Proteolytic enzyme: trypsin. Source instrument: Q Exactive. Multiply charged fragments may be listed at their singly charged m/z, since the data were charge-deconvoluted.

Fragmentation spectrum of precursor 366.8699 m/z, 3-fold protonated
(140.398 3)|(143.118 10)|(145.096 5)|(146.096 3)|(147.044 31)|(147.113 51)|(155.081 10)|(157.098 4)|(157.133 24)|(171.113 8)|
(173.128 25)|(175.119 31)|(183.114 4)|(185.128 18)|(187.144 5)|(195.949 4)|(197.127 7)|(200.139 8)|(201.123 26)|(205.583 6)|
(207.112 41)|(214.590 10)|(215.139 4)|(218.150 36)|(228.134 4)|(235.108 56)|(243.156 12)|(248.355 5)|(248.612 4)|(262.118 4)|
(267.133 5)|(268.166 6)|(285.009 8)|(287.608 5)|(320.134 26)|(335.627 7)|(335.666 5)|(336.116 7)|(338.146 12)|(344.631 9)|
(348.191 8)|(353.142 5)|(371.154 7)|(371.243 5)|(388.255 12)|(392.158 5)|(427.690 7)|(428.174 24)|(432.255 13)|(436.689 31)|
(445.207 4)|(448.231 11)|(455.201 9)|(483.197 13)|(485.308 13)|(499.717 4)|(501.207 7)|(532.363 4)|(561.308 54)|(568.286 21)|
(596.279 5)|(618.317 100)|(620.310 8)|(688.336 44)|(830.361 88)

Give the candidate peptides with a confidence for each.
EAHYLPGLAK 99%

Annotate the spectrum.
147.113 is y1 | 218.150 is y2 | 201.123 is y2-NH3 | 320.134 is b3-H2O | 485.308 is y5 | 483.197 is b4-H2O | 338.146 is b3 | 388.255 is y4 | 243.156 is y5 2+ | 200.139 is y2-H2O | 501.207 is b4 | 268.166 is LPG internal | 596.279 is b5-H2O

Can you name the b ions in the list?
b3 and b4.

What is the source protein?
GATOR2 complex protein MIO zinc-ribbon like domain-containing protein (CELE_F39C12.1, O61201), residues 2207 to 2216.

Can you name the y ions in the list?
y1, y2, y4 and y5.